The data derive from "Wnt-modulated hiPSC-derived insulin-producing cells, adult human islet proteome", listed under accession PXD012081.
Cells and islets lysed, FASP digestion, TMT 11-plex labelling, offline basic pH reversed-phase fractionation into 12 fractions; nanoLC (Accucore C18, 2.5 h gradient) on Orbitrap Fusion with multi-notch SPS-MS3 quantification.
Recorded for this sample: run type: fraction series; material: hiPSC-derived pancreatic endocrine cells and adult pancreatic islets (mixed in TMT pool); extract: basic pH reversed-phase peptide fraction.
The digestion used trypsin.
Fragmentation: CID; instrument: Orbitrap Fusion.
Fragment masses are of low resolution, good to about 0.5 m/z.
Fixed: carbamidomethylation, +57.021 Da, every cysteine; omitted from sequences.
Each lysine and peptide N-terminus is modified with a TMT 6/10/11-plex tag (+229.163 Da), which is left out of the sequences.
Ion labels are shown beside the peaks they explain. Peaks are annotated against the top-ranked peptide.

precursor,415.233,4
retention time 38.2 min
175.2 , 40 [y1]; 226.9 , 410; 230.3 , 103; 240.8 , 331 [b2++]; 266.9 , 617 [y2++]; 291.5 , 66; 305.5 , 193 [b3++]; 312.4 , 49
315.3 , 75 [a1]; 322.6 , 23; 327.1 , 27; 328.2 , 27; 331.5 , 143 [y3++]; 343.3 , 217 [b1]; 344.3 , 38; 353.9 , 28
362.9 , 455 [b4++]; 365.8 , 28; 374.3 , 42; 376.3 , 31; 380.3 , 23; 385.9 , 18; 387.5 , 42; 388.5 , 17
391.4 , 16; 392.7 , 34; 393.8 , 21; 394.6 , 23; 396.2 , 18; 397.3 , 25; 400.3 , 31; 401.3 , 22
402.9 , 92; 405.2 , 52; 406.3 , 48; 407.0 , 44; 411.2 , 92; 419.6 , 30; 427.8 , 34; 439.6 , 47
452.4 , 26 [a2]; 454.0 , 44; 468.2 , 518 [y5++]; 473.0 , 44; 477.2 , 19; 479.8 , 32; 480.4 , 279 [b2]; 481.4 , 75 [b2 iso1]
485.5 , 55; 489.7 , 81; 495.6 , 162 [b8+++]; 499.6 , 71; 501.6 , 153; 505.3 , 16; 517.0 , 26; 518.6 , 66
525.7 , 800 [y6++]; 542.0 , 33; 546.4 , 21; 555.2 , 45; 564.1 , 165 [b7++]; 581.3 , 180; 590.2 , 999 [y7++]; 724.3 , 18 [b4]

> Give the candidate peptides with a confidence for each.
{"LHEDLCEKR": "99%"}

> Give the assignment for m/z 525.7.
m/z: 525.7 | Ion: y6++ | Description: the last 6 residues (DLCEKR), charge 2+

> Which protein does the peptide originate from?
Leucine-rich repeat-containing protein 47 (LRRC47, Q8N1G4), residues 362 to 370.

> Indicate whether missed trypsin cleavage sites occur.
1, namely after K8.